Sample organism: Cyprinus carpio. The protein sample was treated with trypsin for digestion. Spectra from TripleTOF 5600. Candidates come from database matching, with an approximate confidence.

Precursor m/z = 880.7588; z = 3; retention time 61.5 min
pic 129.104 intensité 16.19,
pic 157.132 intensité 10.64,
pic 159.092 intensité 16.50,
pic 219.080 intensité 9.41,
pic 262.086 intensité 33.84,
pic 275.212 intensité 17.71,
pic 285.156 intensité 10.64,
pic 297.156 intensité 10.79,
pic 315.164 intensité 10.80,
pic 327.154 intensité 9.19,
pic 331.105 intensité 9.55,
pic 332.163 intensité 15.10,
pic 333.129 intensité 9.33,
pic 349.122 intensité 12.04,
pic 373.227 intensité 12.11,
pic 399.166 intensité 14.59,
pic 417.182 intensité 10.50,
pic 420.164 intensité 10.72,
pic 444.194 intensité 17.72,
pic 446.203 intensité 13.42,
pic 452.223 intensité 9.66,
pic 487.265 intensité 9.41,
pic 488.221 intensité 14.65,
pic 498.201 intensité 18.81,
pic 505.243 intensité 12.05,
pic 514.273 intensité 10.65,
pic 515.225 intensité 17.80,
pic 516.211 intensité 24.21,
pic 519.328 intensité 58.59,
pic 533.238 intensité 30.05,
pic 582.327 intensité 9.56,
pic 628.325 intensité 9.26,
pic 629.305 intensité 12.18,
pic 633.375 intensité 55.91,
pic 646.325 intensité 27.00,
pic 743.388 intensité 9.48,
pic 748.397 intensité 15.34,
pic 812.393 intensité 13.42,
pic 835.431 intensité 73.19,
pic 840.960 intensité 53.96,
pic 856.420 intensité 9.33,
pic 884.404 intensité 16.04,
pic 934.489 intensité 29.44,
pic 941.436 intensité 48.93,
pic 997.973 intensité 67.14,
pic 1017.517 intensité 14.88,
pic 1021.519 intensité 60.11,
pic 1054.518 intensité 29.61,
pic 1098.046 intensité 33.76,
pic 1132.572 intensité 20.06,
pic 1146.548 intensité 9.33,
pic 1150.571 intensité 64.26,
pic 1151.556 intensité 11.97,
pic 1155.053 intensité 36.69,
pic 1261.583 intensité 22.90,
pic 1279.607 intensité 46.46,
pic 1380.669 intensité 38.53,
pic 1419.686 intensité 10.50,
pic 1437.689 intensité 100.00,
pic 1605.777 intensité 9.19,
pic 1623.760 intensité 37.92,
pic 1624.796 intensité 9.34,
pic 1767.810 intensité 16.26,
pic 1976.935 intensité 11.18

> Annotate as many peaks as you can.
{"275.212": "y2 +KK", "519.328": "y4 +PF", "633.375": "y5 +N", "748.397": "y6 +D", "835.431": "y7 +S", "934.489": "y8 +V", "1021.519": "y9 +S", "1150.571": "y10 +E", "1279.607": "y11 +E", "1380.669": "y12 +T", "1437.689": "y13 +G", "1623.760": "y14 +W", "812.393": "y14²⁺", "1767.810": "y16 +GS", "884.404": "y16²⁺", "941.436": "y17²⁺ +N", "997.973": "y18²⁺ +I", "1054.518": "y19²⁺ +I", "1098.046": "y20²⁺ +S", "1155.053": "y21²⁺ +N", "332.163": "b3 +LAM[Oxidation]", "446.203": "b4 +N", "533.238": "b5 +S", "646.325": "b6 +I", "1017.517": "b10", "1132.572": "y10-H2O", "1261.583": "y11-H2O", "1419.686": "y13-H2O", "1605.777": "y14-H2O", "1976.935": "y18-H2O", "1146.548": "y21-NH3²⁺", "515.225": "b5-H2O", "516.211": "b5-NH3", "582.327": "b6-CH4SO", "628.325": "b6-H2O", "629.305": "b6-NH3", "856.420": "b8-NH3", "157.132": "a2", "505.243": "a5", "219.080": "int(AM[Oxidation])", "262.086": "int(M[Oxidation]N)", "285.156": "int(ING)", "297.156": "int(NSI-H2O)", "315.164": "int(NSI)", "487.265": "int(NPFK)", "159.092": "immonium W"}

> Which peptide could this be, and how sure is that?
1) LAM[Oxidation]NSIINGSWGTEESVSDNPFKK | high, 99%

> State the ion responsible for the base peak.
That peak, m/z 1437.689, is y13: the last 13 residues (GTEESVSDNPFKK), charge 1+.

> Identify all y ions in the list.
y2, y4, y5, y6, y7, y8, y9, y10, y11, y12, y13, y14, y16, y17, y18, y19, y20 and y21.